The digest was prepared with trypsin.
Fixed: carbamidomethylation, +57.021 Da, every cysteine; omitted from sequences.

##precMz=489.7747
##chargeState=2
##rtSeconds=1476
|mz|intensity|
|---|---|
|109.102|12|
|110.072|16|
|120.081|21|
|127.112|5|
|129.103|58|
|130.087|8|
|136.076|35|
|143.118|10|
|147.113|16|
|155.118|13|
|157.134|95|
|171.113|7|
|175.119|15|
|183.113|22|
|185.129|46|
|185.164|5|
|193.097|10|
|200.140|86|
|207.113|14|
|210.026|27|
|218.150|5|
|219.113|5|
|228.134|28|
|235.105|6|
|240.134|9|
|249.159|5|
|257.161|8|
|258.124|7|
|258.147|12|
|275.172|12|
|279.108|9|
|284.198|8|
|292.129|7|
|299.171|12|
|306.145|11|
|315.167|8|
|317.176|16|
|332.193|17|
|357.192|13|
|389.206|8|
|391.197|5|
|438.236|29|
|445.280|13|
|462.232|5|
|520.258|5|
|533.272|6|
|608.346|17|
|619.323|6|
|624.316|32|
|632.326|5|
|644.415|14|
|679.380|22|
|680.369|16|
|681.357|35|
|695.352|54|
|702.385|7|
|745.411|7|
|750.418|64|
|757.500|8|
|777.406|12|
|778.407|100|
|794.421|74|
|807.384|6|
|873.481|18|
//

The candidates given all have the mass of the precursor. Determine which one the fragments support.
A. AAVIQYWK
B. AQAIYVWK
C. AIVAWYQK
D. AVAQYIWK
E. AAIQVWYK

It's C: AIVAWYQK.

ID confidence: secure, 99%
Marked peaks:
y1	147.11
y2	275.17
y3	438.24
y4	624.32
y5	695.35
y6	794.42
b2	185.13
b3	284.20
y1-H2O	129.10
y1-NH3	130.09
y2-H2O	257.16
y2-NH3	258.15
a2	157.13
internal-VAW	357.19
internal-VAWY	520.26
immonium Y	136.08